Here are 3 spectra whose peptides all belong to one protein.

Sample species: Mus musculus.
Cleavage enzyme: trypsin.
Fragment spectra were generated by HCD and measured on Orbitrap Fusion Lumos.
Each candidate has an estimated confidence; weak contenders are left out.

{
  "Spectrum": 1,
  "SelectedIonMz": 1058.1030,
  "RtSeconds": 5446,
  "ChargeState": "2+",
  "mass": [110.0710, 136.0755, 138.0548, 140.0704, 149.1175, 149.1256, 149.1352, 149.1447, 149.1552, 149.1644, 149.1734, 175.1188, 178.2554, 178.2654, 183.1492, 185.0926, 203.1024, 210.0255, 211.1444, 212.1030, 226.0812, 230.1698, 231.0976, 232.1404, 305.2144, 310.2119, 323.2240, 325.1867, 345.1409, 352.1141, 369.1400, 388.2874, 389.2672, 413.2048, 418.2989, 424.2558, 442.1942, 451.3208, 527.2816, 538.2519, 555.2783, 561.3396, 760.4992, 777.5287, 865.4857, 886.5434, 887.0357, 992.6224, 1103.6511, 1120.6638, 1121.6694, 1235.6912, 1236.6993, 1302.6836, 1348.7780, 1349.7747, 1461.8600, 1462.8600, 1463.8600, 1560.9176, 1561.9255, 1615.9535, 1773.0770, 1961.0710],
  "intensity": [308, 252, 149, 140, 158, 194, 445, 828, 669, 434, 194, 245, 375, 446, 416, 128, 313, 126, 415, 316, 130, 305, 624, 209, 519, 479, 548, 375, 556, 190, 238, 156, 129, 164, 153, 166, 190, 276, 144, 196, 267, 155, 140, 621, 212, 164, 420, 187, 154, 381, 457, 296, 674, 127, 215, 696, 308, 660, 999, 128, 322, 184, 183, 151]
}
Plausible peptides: {"TENPLVLIDEVDK[+304.2071]IGR": 0.99}
What each peak is:
  175.1188 y1
  232.1404 y2
  777.5287 y4
  1120.6638 y7
  1235.6912 y8
  1348.7780 y9
  1461.8600 y10
  1560.9176 y11
  231.0976 b2
  345.1409 b3
  442.1942 b4
  555.2783 b5
  760.4992 y4-NH3
  538.2519 b5-NH3
  203.1024 a2
  527.2816 a5
  310.2119 internal PLV
  325.1867 internal NPL
  424.2558 internal NPLV
  305.2144 tag ion
  1121.6694 y7 isotope

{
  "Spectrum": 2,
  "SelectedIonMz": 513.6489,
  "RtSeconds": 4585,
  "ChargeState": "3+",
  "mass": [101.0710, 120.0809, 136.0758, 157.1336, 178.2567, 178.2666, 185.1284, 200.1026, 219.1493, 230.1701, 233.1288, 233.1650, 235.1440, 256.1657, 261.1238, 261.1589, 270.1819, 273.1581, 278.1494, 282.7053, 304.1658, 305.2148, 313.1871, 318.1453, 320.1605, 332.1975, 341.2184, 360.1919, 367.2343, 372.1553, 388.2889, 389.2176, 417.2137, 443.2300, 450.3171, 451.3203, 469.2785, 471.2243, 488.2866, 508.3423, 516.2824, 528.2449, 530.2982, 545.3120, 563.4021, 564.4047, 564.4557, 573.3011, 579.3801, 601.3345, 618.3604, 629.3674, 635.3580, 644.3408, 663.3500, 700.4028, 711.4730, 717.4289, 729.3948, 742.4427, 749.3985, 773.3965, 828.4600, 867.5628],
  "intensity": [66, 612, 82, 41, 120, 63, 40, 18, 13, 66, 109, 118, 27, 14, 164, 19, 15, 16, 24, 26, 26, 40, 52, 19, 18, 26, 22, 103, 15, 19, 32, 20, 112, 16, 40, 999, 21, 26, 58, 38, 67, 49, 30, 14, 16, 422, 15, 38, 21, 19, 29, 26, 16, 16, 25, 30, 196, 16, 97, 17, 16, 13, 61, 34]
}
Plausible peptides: {"LAQPYVGVFLK[+304.2071]": 0.99}
What each peak is:
  451.3203 y1
  564.4047 y2
  282.7053 y2 2+
  711.4730 y3
  867.5628 y5
  185.1284 b2
  313.1871 b3
  573.3011 b5
  729.3948 b7
  828.4600 b8
  157.1336 a2
  545.3120 a5
  200.1026 internal AQ
  233.1288 internal PY-CO
  233.1650 internal FL-CO
  256.1657 internal VGV
  261.1238 internal PY
  261.1589 internal FL
  304.1658 internal GVF
  320.1605 internal YVG
  360.1919 internal PYV
  417.2137 internal PYVG
  516.2824 internal PYVGV
  663.3500 internal PYVGVF
  101.0710 Q immonium
  120.0809 F immonium
  136.0758 Y immonium
  305.2148 tag ion

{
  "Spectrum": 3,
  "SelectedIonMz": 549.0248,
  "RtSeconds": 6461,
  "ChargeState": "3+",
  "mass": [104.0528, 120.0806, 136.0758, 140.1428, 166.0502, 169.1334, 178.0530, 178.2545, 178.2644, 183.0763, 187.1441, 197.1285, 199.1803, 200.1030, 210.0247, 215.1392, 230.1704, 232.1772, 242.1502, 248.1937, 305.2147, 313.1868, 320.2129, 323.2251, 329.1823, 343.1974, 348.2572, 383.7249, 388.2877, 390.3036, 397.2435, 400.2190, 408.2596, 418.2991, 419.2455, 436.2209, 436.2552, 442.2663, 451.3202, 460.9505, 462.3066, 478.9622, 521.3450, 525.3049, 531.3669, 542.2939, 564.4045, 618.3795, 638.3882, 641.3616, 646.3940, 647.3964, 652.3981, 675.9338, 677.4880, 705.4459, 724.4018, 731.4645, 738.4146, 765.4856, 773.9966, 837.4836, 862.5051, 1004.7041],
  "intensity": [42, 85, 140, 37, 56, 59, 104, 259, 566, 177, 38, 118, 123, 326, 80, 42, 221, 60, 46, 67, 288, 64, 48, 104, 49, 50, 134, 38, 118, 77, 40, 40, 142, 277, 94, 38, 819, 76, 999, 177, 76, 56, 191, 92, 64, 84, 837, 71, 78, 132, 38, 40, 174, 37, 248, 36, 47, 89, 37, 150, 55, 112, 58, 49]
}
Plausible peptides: {"AQLSAAVLTLLIK[+304.2071]": 0.99}
What each peak is:
  451.3202 y1
  564.4045 y2
  677.4880 y3
  1004.7041 y6
  200.1030 b2
  313.1868 b3
  400.2190 b4
  542.2939 b6
  641.3616 b7
  183.0763 b2-NH3
  837.4836 b9-H2O
  242.1502 internal AAV
  329.1823 internal QLS
  343.1974 internal LSAA
  305.2147 tag ion

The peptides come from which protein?
Lon protease homolog, mitochondrial (Lonp1, Q8CGK3).

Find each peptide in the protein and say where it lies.
LAQPYVGVFLK (147-157), TENPLVLIDEVDKIGR (571-586), AQLSAAVLTLLIK (678-690).

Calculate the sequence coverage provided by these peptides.
That is 40 of 949 residues, so 4%.